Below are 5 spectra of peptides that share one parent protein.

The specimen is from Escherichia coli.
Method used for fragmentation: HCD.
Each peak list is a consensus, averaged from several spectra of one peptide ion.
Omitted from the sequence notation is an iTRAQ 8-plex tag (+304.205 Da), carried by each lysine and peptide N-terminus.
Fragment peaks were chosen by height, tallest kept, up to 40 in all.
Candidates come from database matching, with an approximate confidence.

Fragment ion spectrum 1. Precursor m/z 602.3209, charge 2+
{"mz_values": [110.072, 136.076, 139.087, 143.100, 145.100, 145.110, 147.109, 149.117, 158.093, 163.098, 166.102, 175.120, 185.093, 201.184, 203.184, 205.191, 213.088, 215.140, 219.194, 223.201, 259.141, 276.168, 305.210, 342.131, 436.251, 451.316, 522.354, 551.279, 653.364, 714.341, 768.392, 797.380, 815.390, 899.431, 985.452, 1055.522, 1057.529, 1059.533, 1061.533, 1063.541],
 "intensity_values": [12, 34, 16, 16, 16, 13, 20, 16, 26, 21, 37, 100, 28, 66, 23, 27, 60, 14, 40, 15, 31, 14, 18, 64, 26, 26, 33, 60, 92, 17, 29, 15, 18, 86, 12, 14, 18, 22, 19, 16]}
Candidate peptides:
#1 MDYTLTR (near certain)
Peak assignments: 136.08 [imm Y], 158.09 [y1-NH3], 175.12 [y1], 259.14 [y2-NH3], 276.17 [y2], 305.21 [cleaved tag], 436.25 [b1], 551.28 [b2], 653.36 [y5], 714.34 [b3], 768.39 [y6], 797.38 [b4-H2O], 815.39 [b4]

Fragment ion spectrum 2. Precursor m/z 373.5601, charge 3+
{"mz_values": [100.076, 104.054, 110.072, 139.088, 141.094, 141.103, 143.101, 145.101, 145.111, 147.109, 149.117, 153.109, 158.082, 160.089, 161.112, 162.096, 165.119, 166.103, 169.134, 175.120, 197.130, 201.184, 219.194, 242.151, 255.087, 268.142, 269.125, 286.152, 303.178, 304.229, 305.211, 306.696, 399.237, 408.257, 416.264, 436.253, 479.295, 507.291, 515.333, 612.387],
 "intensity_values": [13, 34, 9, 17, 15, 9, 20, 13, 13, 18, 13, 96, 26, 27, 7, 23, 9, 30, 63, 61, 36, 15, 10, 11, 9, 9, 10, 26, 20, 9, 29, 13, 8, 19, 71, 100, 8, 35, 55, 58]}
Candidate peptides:
#1 MAPVIQR (near certain)
Peak assignments: 104.05 [imm M], 169.13 [internal PV-CO], 175.12 [y1], 197.13 [internal PV], 242.15 [internal IQ], 286.15 [y2-NH3], 303.18 [y2], 305.21 [cleaved tag], 306.70 [y5 2+], 399.24 [y3-NH3], 408.26 [a1], 416.26 [y3], 436.25 [b1], 479.30 [a2], 507.29 [b2], 515.33 [y4], 612.39 [y5]

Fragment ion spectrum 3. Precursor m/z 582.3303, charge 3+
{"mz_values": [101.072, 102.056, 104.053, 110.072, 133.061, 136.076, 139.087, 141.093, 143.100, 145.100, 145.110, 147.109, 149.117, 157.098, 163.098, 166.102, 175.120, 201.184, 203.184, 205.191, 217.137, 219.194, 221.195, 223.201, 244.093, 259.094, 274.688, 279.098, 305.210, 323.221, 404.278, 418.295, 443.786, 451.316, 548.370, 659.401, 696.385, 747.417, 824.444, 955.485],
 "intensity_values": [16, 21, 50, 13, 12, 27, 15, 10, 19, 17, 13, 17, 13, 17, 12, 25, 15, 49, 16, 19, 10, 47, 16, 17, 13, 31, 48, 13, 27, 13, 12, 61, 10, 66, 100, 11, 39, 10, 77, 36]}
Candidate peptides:
#1 LYDQMLEPK (near certain)
Peak assignments: 101.07 [imm Q], 102.06 [imm E], 104.05 [imm M], 136.08 [imm Y], 244.09 [internal DQ], 274.69 [y2 2+], 279.10 [internal YD], 305.21 [cleaved tag], 418.30 [b1], 451.32 [y1], 548.37 [y2], 659.40 [y3-H2O], 696.39 [b3], 824.44 [b4], 955.49 [b5]

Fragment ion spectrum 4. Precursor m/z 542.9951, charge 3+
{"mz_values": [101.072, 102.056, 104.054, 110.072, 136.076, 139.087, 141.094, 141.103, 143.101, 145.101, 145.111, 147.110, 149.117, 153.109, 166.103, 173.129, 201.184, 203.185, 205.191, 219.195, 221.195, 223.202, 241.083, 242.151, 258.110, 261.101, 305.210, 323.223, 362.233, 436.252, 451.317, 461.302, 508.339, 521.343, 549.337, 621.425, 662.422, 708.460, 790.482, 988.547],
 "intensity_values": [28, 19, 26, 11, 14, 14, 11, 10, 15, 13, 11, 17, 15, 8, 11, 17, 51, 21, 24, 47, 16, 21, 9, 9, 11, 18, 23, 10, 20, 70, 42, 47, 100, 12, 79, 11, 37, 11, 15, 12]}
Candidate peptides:
#1 MLLQESIGK (near certain)
Peak assignments: 101.07 [imm Q], 102.06 [imm E], 104.05 [imm M], 242.15 [internal LQ], 258.11 [internal QE], 305.21 [cleaved tag], 436.25 [b1], 451.32 [y1], 508.34 [y2], 521.34 [a2], 549.34 [b2], 621.43 [y3], 662.42 [b3], 708.46 [y4], 790.48 [b4], 988.55 [b6-H2O]

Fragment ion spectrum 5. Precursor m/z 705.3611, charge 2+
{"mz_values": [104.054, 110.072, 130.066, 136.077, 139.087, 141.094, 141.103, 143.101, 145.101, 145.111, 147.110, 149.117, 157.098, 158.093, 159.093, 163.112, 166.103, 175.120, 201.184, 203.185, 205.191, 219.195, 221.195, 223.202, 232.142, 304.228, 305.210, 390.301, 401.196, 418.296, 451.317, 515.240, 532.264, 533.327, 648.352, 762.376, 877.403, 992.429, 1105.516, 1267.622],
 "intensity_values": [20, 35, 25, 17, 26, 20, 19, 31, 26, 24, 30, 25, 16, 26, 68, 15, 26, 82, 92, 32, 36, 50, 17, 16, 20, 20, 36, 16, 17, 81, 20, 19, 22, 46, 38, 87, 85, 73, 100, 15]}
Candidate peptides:
#1 LN[+0.9840]DMVNWGR (near certain)
Peak assignments: 104.05 [imm M], 158.09 [y1-NH3], 159.09 [imm W], 175.12 [y1], 232.14 [y2], 305.21 [cleaved tag], 390.30 [a1], 401.20 [y3-NH3], 418.30 [b1], 515.24 [y4-NH3], 532.26 [y4], 533.33 [b2], 648.35 [b3], 762.38 [y6], 877.40 [y7], 992.43 [y8]

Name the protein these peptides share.
NADH-quinone oxidoreductase subunit B (nuoB, P0AFC7).

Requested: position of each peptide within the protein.
MDYTLTR (1-7), LNDMVNWGR (42-50), MAPVIQR (106-112), LYDQMLEPK (113-121), MLLQESIGK (170-178).

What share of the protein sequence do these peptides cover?
41 of the 220 residues, or 19%.